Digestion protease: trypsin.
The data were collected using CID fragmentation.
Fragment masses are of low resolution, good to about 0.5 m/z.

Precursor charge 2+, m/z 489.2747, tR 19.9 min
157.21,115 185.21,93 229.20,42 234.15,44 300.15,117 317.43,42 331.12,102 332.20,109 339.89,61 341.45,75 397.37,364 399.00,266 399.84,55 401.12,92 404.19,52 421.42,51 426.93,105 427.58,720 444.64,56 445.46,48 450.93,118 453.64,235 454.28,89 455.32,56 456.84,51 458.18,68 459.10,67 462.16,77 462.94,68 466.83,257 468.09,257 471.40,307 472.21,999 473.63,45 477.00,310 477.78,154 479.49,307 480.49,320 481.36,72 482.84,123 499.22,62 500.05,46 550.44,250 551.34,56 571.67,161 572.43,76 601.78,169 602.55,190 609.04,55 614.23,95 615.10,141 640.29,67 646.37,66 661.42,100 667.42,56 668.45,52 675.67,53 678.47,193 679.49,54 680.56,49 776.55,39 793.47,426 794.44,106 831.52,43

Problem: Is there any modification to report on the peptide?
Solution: Yes. The peptide carries the following: carbamidomethylation on K7.

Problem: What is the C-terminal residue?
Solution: Lysine, K.

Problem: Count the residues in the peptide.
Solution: It has 8 residues.

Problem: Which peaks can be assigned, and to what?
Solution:
157.21  a2
185.21  b2
300.15  b3
332.20  y2
339.89  y5++
397.37  y6++
479.49  y3
480.49  prec-H2O++
499.22  b5
550.44  y4
551.34  y4 isotope
646.37  b6
661.42  y5-NH3
678.47  y5
679.49  y5 isotope
776.55  y6-NH3
793.47  y6
794.44  y6 isotope
831.52  b7

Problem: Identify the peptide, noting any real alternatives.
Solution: ALDQAFK(+57.02)K
How sure: 0.90
Other candidates: n/a

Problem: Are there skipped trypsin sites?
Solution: Zero missed sites.

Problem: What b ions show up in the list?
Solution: b2, b3, b5, b6 and b7.